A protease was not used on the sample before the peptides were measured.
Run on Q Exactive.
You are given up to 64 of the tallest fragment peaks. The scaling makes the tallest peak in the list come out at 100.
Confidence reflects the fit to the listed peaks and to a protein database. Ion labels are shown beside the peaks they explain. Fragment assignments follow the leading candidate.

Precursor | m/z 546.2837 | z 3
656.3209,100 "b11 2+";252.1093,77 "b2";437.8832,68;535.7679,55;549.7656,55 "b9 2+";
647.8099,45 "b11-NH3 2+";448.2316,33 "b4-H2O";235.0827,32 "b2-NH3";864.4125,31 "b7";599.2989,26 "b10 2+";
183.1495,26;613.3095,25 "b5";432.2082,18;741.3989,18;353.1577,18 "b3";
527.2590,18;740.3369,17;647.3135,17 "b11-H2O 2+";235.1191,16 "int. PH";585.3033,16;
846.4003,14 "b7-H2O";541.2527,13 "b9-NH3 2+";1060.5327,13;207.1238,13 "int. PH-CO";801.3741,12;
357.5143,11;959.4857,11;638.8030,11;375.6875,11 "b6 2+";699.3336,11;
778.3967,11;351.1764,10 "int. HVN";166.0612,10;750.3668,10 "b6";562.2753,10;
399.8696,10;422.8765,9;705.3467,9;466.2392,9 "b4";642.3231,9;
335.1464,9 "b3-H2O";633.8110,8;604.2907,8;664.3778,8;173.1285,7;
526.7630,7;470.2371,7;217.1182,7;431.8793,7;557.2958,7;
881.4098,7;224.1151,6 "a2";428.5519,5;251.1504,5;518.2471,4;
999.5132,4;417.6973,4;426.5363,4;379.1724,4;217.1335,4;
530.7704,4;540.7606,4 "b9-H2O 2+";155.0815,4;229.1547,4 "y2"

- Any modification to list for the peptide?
  Nope.

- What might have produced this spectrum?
  - NHTLFHNPHVNPLP (0.99)

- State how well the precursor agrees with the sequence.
  A theoretical m/z of 546.2829 puts the error at +1.4 ppm.

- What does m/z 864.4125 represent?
  m/z 864.4125 is b7: the first 7 residues (NHTLFHN), charge 1+.

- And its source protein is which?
  Cytochrome c oxidase subunit 6A1, mitochondrial (Cox6a1, P43024, Mus musculus), residues 92 to 105; number of other genes with the same peptide: 1.